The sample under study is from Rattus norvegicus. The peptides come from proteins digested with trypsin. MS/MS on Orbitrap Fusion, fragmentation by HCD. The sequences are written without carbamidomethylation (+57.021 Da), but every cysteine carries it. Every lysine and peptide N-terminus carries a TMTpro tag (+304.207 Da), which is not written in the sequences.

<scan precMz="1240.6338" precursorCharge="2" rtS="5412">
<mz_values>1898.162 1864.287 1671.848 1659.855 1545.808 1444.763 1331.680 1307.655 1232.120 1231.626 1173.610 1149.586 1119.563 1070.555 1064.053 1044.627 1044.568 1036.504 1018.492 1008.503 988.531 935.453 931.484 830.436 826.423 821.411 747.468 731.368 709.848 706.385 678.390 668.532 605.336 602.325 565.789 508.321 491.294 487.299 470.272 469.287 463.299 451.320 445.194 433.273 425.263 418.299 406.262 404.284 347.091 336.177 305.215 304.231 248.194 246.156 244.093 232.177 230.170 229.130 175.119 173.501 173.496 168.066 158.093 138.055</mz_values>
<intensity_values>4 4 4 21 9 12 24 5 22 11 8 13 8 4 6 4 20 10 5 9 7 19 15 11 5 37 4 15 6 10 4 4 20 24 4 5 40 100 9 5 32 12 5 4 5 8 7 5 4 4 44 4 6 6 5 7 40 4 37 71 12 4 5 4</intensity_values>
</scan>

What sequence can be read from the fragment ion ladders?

Precursor record: m/z 1240.6338 | charge 2+ | neutral mass 2479.253 Da.

Start at 19.018 (water plus a proton) and follow the y series from the C-terminus:
y1 175.119: +156.101 = R
y2 246.156: +71.037 = A
y4 487.299: +241.143 = possibly L/I + Q
y5 602.325: +115.026 = D
y6 731.368: +129.043 = E
y7 830.436: +99.068 = V
y8 931.484: +101.048 = T
y9 1044.568: +113.084 = L/I
y10 1173.610: +129.042 = E
y12 1331.680: +158.070 = possibly A + S, or G + T
y13 1444.763: +113.083 = L/I
y14 1545.808: +101.045 = T
y15 1659.855: +114.047 = N
How far from the last y ion to MH+? 820.41 = residues left unassigned

Series: b; read from: N-terminus; start: a proton (1.007):
b1 491.294: +490.287 = W with the terminal +304.21
b2 605.336: +114.042 = N
b3 706.385: +101.049 = T
b4 821.411: +115.026 = D
b5 935.453: +114.042 = N
b6 1036.504: +101.051 = T
b7 1149.586: +113.082 = L/I
b9 1307.655: +158.069 = possibly A + S, or G + T

Result: WNTDNTL[158.069]ELTVED[241.143]AR, incomplete where a mass is shown. L stands for leucine or isoleucine, which have the same mass.

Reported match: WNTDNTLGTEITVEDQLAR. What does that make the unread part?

GT accounts for the 158.069 gap (calc. 158.069).
QL accounts for the 241.143 gap (calc. 241.143).
Its calculated mass is 2479.252 Da, and the precursor gives 2479.253.

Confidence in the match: high, 99%
Peak annotations:
158.093 y(1)-NH3
175.119 y(1)
229.130 y(2)-NH3
244.093 int. DQ
246.156 y(2)
305.215 cleaved tag
445.194 int. TVED
463.299 a(1)
469.287 y(4)-H2O
470.272 y(4)-NH3
487.299 y(4)
491.294 b(1)
602.325 y(5)
605.336 b(2)
678.390 a(3)
706.385 b(3)
731.368 y(6)
821.411 b(4)
830.436 y(7)
931.484 y(8)
935.453 b(5)
1008.503 a(6)
1018.492 b(6)-H2O
1036.504 b(6)
1044.568 y(9)
1149.586 b(7)
1173.610 y(10)
1231.626 precursor-H2O++
1232.120 precursor-NH3++
1307.655 b(9)
1331.680 y(12)
1444.763 y(13)
1545.808 y(14)
1659.855 y(15)